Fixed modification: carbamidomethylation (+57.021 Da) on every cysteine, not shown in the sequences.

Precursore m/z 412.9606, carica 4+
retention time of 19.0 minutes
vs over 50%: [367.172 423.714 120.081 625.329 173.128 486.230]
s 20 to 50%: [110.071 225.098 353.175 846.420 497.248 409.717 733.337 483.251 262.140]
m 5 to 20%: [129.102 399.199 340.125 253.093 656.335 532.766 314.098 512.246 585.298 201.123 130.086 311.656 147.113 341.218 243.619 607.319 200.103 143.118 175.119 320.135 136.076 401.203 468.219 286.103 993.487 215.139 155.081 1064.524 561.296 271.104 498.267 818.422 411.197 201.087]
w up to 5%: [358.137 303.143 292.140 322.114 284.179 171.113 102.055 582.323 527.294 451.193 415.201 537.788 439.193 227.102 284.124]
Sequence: (pyro)-QAHREQLFAVSHDK (99%)
Modifications: cyclisation to pyroglutamate on the N-terminus
Matched intensity: 66%
Backbone bonds with an ion: 10 of 13
Neutral mass: 1647.813 Da
Order taken from the database: Q1-H3, R4-E5
Fragment matches: 147.113 [y1]; 262.140 [y2]; 399.199 [y3]; 200.103 [y3++]; 486.230 [y4]; 243.619 [y4++]; 585.298 [y5]; 656.335 [y6]; 320.135 [b3]; 303.143 [b5++]; 733.337 [b6]; 367.172 [b6++]; 846.420 [b7]; 423.714 [b7++]; 993.487 [b8]; 497.248 [b8++]; 1064.524 [b9]; 532.766 [b9++]; 129.102 [y1-H2O]; 130.086 [y1-NH3]; 468.219 [y4-H2O]; 415.201 [b7-NH3++]; 155.081 [a2]; 292.140 [a3]; 818.422 [a7]; 143.118 [internal AV-CO]; 171.113 [internal AV]; 225.098 [internal SH]; 253.093 [internal HD]; 322.114 [internal SHD-H2O]; 340.125 [internal SHD]; 439.193 [internal VSHD]; 527.294 [internal REQL]; 102.055 [imm(E)]; 110.071 [imm(H)]; 120.081 [imm(F)]

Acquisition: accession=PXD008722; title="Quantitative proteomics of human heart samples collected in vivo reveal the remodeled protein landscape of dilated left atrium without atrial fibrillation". Sampled organism(s): Homo sapiens. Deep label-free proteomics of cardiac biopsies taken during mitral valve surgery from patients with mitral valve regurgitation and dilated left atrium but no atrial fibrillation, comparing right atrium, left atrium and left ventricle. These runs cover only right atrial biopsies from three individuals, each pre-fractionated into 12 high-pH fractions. Enzymatic digestion was performed using trypsin. Mass spectrometer Q Exactive, fragmentation HCD.